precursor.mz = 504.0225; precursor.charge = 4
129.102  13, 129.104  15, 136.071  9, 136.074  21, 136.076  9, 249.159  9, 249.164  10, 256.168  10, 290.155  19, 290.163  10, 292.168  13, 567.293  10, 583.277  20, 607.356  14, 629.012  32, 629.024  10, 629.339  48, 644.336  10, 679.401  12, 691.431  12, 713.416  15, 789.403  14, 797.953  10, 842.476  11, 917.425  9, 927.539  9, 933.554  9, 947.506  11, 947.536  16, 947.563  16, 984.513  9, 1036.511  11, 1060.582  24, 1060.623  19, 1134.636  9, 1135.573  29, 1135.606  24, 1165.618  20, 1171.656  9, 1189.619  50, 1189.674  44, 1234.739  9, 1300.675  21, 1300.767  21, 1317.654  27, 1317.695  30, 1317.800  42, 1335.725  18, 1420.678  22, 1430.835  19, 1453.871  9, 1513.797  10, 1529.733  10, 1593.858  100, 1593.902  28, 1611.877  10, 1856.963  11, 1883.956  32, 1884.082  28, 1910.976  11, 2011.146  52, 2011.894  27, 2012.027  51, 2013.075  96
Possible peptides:
1. GAYKYIQELWRKKQSD	90%
Modifications: none; Formula: C92H141N25O26; Theoretical neutral mass: 2012.0480 Da; Protein's organism: Homo sapiens; Order not shown by the fragments: G1-A2, Y3-K4, W10-D16
Peak labels: 947.506 y7+, 1060.582 y8+, 1189.619 y9+, 1317.695 y10+, 1593.858 y12+, 629.012 y14+++, 583.277 b5+, 1300.675 y10-NH3+, 136.076 imm Y

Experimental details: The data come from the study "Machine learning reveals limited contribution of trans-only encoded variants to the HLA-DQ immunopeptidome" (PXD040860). The biological source of the sample is Homo sapiens. The sample: run type: fraction series; strain: IHW09090; material: HLA-homozygous B lymphoblastoid cells; medium: RPMI with 15% fetal bovine serum and sodium pyruvate; extract: HLA-DQ-bound peptides (SPVL3 antibody affinity eluate); fraction: RP-HPLC fraction 22. The experiment did not involve protease digestion of the sample. The instrument in this experiment was TripleTOF 5600.